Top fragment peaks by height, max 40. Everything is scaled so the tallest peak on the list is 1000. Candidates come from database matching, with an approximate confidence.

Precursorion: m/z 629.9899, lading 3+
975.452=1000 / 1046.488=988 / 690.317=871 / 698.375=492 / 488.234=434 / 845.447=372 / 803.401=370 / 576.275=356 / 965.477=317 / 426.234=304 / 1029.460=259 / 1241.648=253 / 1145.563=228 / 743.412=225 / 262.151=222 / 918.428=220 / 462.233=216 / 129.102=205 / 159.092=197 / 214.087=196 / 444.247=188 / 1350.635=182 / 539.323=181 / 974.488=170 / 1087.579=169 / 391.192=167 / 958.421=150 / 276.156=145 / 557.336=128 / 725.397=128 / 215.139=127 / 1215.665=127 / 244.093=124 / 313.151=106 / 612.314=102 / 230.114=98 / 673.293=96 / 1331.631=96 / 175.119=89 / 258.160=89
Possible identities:
  ITQTIWVAGDLNNAESR, very high, 99%
Modifications: none | Formula: C81H130N24O28 | Monoisotopic mass: 1886.9486 Da | Intensity explained: 72% | Backbone bonds with an ion: 14 of 16 | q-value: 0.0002 | Protein: UDP-glucose:glycoprotein glucosyltransferase (LOC113492729, A0A7E5VCZ8) | Precursor neutral mass: 1886.948 Da | Order taken from the database: I1-T2, Q3-T4
Ion assignments: y1 +R at 175.119 | y2 +S at 262.151 | y3 +E at 391.192 | y4 +A at 462.233 | y5 +N at 576.275 | y6 +N at 690.317 | y7 +L at 803.401 | y8 +D at 918.428 | y9 +G at 975.452 | y9 2+ at 488.234 | y10 +A at 1046.488 | y11 +V at 1145.563 | y12 +W at 1331.631 | b2 +IT at 215.139 | b4 +QT at 444.247 | b5 +I at 557.336 | b6 +W at 743.412 | y6-NH3 at 673.293 | y9-NH3 at 958.421 | y10-NH3 at 1029.460 | b4-H2O at 426.234 | b5-H2O at 539.323 | b6-H2O at 725.397 | int TQ at 230.114 | int AGD at 244.093 | imm. W at 159.092

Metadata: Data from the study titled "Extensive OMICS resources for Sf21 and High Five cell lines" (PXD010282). The study covers Spodoptera frugiperda and Trichoplusia ni. Sample details: strain: High Five; material: cells; extract: tryptic peptides, high pH reversed-phase prefractionated; method: MaxQuant Andromeda peak list, HCD FTMS. Protease used: trypsin. Note that fragments of known charge are reported as if singly charged.